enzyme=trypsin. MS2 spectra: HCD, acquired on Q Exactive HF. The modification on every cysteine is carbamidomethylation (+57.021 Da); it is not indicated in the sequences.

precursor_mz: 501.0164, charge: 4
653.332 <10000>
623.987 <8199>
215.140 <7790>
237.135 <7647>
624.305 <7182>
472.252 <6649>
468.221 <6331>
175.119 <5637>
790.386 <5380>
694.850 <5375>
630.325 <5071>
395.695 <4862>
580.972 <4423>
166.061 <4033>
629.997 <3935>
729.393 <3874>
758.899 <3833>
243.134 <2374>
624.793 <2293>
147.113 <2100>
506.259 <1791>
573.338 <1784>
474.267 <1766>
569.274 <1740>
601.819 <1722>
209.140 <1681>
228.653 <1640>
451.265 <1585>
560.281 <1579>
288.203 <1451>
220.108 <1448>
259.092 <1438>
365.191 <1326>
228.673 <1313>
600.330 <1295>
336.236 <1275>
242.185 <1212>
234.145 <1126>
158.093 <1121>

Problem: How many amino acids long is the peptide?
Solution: A total of 18 residues.

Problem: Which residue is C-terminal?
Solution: Lysine (K)

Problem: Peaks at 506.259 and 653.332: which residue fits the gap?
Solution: The difference is 147.073, which corresponds to phenylalanine (F), residue mass 147.068.

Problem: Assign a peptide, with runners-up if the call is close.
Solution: IEELKGEGNKLHFQGSSK [very high, 99%]

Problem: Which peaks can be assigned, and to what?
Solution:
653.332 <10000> [y6]
623.987 <8199> [?]
215.140 <7790> [a2]
237.135 <7647> [?]
624.305 <7182> [?]
472.252 <6649> [?]
468.221 <6331> [?]
175.119 <5637> [?]
790.386 <5380> [y7]
694.850 <5375> [y13^2]
630.325 <5071> [?]
395.695 <4862> [y7^2]
580.972 <4423> [?]
166.061 <4033> [?]
629.997 <3935> [y17^3]
729.393 <3874> [?]
758.899 <3833> [y14^2]
243.134 <2374> [b2]
624.793 <2293> [?]
147.113 <2100> [y1]
506.259 <1791> [y5]
573.338 <1784> [?]
474.267 <1766> [?]
569.274 <1740> [?]
601.819 <1722> [y11^2]
209.140 <1681> [?]
228.653 <1640> [?]
451.265 <1585> [?]
560.281 <1579> [?]
288.203 <1451> [?]
220.108 <1448> [?]
259.092 <1438> [?]
365.191 <1326> [?]
228.673 <1313> [?]
600.330 <1295> [?]
336.236 <1275> [?]
242.185 <1212> [?]
234.145 <1126> [y2]
158.093 <1121> [?]